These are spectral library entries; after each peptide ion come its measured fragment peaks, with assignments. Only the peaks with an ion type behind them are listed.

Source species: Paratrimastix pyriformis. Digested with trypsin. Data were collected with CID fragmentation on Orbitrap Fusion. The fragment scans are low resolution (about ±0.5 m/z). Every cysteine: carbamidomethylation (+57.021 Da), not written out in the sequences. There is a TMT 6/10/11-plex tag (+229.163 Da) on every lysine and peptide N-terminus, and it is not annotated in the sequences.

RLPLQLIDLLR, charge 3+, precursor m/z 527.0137
175.16 5 y1
193.79 2 b1²⁺
355.28 3 b4²⁺
401.35 32 y3
402.35 5 y3 isotope
419.49 11 b5²⁺
475.97 6 b6²⁺
482.41 7 b2-NH3
483.28 2 b2-NH3 isotope
516.25 7 y4
521.09 7 precursor-H2O³⁺
589.99 100 b8²⁺
629.36 7 y5
630.43 2 y5 isotope
646.57 31 b9²⁺
703.09 16 b10²⁺
742.48 7 y6
743.41 2 y6 isotope
820.51 2 b5-NH3
821.57 1 b5-NH3 isotope
870.55 2 y7
How sure: 0.99